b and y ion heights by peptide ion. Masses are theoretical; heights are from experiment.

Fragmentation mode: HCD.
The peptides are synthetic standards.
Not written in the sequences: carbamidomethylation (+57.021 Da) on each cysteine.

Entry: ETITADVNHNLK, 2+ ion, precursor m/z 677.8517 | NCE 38
147.113=33 <y(1)>
231.098=99 <b(2)>
260.197=15 <y(2)>
344.182=6 <b(3)>
374.240=69 <y(3)>
420.222=8 <y(7)++>
455.741=15 <y(8)++>
506.265=10 <y(9)++>
511.299=89 <y(4)>
625.342=57 <y(5)>
724.410=46 <y(6)>
839.437=70 <y(7)>
910.474=72 <y(8)>
1011.522=100 <y(9)>
1124.606=13 <y(10)>

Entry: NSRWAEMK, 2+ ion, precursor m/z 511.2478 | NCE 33
147.113=96 <y(1)>
278.153=44 <y(2)>
358.183=5 <b(3)>
372.675=4 <b(6)++>
407.196=6 <y(3)>
454.226=4 <y(7)++>
478.233=4 <y(4)>
544.263=5 <b(4)>
615.300=14 <b(5)>
664.312=7 <y(5)>
744.342=100 <b(6)>
820.413=7 <y(6)>
875.383=32 <b(7)>
907.445=3 <y(7)>

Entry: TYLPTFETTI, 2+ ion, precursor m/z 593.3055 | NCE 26
132.102=35 <y(1)>
233.150=51 <y(2)>
265.118=100 <b(2)>
334.197=13 <y(3)>
378.202=38 <b(3)>
463.240=3 <y(4)>
610.308=4 <y(5)>
723.371=11 <b(6)>
808.409=44 <y(7)>
852.414=11 <b(7)>
921.493=13 <y(8)>
953.461=10 <b(8)>
1054.509=3 <b(9)>

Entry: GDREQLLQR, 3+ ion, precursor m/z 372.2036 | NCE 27
152.092=1 <y(2)++>
165.082=1 <b(3)++>
173.056=3 <b(2)>
175.119=19 <y(1)>
208.634=5 <y(3)++>
229.603=1 <b(4)++>
265.176=1 <y(4)++>
293.633=5 <b(5)++>
303.178=74 <y(2)>
329.157=6 <b(3)>
329.206=1 <y(5)++>
350.175=2 <b(6)++>
393.727=1 <y(6)++>
406.717=1 <b(7)++>
416.262=100 <y(3)>
458.199=10 <b(4)>
471.778=8 <y(7)++>
529.346=24 <y(4)>
586.258=38 <b(5)>
657.404=1 <y(5)>
699.342=15 <b(6)>
786.447=1 <y(6)>
812.426=1 <b(7)>

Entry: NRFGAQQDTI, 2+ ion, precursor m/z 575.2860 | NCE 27
132.102=21 <y(1)>
233.150=53 <y(2)>
271.151=41 <b(2)>
337.672=12 <b(6)++>
348.177=6 <y(3)>
401.701=15 <b(7)++>
418.220=18 <b(3)>
459.215=35 <b(8)++>
475.241=14 <b(4)>
476.235=14 <y(4)>
509.739=83 <b(9)++>
546.278=54 <b(5)>
604.294=3 <y(5)>
674.337=100 <b(6)>
675.331=29 <y(6)>
802.395=70 <b(7)>
879.421=9 <y(8)>
917.422=97 <b(8)>
1018.470=37 <b(9)>

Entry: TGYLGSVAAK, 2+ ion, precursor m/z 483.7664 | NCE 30
147.113=9 <y(1)>
159.076=20 <b(2)>
218.150=9 <y(2)>
289.187=12 <y(3)>
322.140=47 <b(3)>
323.200=2 <y(7)++>
388.255=4 <y(4)>
404.732=5 <y(8)++>
435.224=3 <b(4)>
475.287=8 <y(5)>
532.309=100 <y(6)>
645.393=73 <y(7)>
808.456=23 <y(8)>
865.478=18 <y(9)>

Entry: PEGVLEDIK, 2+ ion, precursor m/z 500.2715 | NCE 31
147.113=54 <y(1)>
227.103=50 <b(2)>
260.197=74 <y(2)>
284.124=21 <b(3)>
375.224=14 <y(3)>
383.193=24 <b(4)>
496.277=9 <b(5)>
504.266=14 <y(4)>
617.350=24 <y(5)>
716.419=5 <y(6)>
740.346=43 <b(7)>
773.440=100 <y(7)>
902.483=63 <y(8)>

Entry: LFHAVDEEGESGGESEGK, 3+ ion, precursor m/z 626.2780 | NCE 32
147.113=20 <y(1)>
204.134=26 <y(2)>
332.151=3 <y(7)++>
333.177=11 <y(3)>
342.179=5 <b(6)++>
375.667=17 <y(8)++>
398.219=28 <b(3)>
406.701=3 <b(7)++>
420.209=36 <y(4)>
469.256=28 <b(4)>
471.222=4 <b(8)++>
499.733=4 <b(9)++>
549.251=10 <y(5)>
568.324=26 <b(5)>
606.273=38 <y(6)>
663.294=78 <y(7)>
683.351=27 <b(6)>
750.326=100 <y(8)>
808.837=4 <y(16)++>
812.394=32 <b(7)>
879.369=12 <y(9)>
936.391=24 <y(10)>
941.436=23 <b(8)>
998.458=29 <b(9)>
1127.500=9 <b(10)>

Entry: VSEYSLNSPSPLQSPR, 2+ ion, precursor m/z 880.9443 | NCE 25
175.119=2 <y(1)>
187.108=3 <b(2)>
272.172=20 <y(2)>
316.150=14 <b(3)>
359.204=35 <y(3)>
441.246=2 <y(8)++>
479.214=10 <b(4)>
487.262=9 <y(4)>
566.246=6 <b(5)>
598.325=1 <y(11)++>
600.346=2 <y(5)>
641.841=2 <y(12)++>
679.330=10 <b(6)>
697.399=27 <y(6)>
723.373=6 <y(13)++>
784.431=6 <y(7)>
787.894=2 <y(14)++>
793.373=13 <b(7)>
831.410=1 <y(15)++>
880.405=17 <b(8)>
881.484=100 <y(8)>
968.516=52 <y(9)>
1064.490=5 <b(10)>
1082.559=62 <y(10)>
1195.643=20 <y(11)>
1274.626=2 <b(12)>
1282.675=24 <y(12)>
1402.685=3 <b(13)>
1445.738=4 <y(13)>
1489.717=2 <b(14)>

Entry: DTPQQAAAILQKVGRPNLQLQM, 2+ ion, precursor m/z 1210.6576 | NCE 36
150.058=8 <y(1)>
217.082=31 <b(2)>
278.117=23 <y(2)>
314.135=7 <b(3)>
391.201=12 <y(3)>
442.193=38 <b(4)>
570.252=37 <b(5)>
641.289=49 <b(6)>
712.326=36 <b(7)>
783.363=52 <b(8)>
843.439=21 <y(7)>
896.447=11 <b(9)>
999.540=14 <y(8)>
1056.562=100 <y(9)>
1155.630=55 <y(10)>

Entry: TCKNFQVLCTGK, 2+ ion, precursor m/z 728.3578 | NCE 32
147.113=21 <y(1)>
204.134=50 <y(2)>
262.086=98 <b(2)>
305.182=64 <y(3)>
390.179=29 <b(6)++>
390.181=29 <b(3)>
465.213=99 <y(4)>
504.223=33 <b(4)>
578.297=88 <y(5)>
597.819=58 <y(10)++>
651.292=15 <b(5)>
677.365=57 <y(6)>
677.834=32 <y(11)++>
779.350=13 <b(6)>
805.424=43 <y(7)>
878.419=20 <b(7)>
952.492=74 <y(8)>
991.503=13 <b(8)>
1066.535=100 <y(9)>
1151.534=6 <b(9)>
1194.630=51 <y(10)>
1309.603=3 <b(11)>

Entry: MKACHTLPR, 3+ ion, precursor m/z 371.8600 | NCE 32
175.119=68 <y(1)>
272.172=55 <y(2)>
312.185=43 <y(5)++>
385.256=38 <y(3)>
392.200=27 <y(6)++>
427.719=23 <y(7)++>
486.303=100 <y(4)>
491.766=36 <y(8)++>
623.362=57 <y(5)>
628.269=5 <b(5)>
783.393=26 <y(6)>
854.430=23 <y(7)>

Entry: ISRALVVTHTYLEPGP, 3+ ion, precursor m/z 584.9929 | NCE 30
116.071=48 <y(1)>
173.092=31 <y(2)>
201.123=1 <b(2)>
270.145=77 <y(3)>
357.224=1 <b(3)>
489.298=10 <b(9)++>
539.822=40 <b(10)++>
541.346=2 <b(5)>
621.354=41 <b(11)++>
640.414=4 <b(6)>
677.896=47 <b(12)++>
739.482=7 <b(7)>
742.417=100 <b(13)++>
790.943=5 <b(14)++>
819.454=17 <b(15)++>
820.444=4 <y(15)++>
840.530=6 <b(8)>
977.589=6 <b(9)>
1078.637=2 <b(10)>
1241.700=1 <b(11)>

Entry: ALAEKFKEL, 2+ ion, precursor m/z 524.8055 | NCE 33
132.102=13 <y(1)>
185.128=88 <b(2)>
256.166=19 <b(3)>
261.145=4 <y(2)>
332.705=4 <y(5)++>
385.208=10 <b(4)>
389.239=22 <y(3)>
397.226=4 <y(6)++>
432.745=46 <y(7)++>
459.258=16 <b(8)++>
489.287=30 <y(8)++>
513.303=4 <b(5)>
536.308=23 <y(4)>
660.372=15 <b(6)>
664.403=37 <y(5)>
788.466=6 <b(7)>
793.445=31 <y(6)>
864.483=100 <y(7)>
917.509=5 <b(8)>
977.567=4 <y(8)>